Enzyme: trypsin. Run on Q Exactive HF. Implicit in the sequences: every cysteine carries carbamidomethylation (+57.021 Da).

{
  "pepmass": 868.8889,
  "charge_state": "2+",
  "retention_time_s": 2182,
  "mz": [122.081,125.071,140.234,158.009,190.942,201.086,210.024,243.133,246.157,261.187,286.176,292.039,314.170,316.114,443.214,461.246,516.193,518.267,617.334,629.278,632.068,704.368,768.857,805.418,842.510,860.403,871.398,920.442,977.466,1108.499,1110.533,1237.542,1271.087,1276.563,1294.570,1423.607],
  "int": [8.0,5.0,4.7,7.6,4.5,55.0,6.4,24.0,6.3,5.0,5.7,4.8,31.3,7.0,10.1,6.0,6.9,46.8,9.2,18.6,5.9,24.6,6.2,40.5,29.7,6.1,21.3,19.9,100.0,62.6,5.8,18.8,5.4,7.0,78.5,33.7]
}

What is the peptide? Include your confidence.
1) AEIEGEMGDTSVGSQAR [0.99]

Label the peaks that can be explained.
y_2+ +AR (246.157), y_4+ +SQ (461.246), y_5+ +G (518.267), y_6+ +V (617.334), y_7+ +S (704.368), y_8+ +T (805.418), y_9+ +D (920.442), y_10+ +G (977.466), y_11+ +M (1108.499), y_12+ +E (1237.542), y_13+ +G (1294.570), y_14+ +E (1423.607), y_15++ +I (768.857), b_2+ +AE (201.086), b_3+ +I (314.170), b_4+ +E (443.214), b_6+ +GE (629.278), y_13-H2O+ (1276.563), a_3+ (286.176), EI internal (243.133), EGE internal (316.114)

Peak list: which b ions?
b2, b3, b4 and b6.

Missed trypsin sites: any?
Missed sites: 0.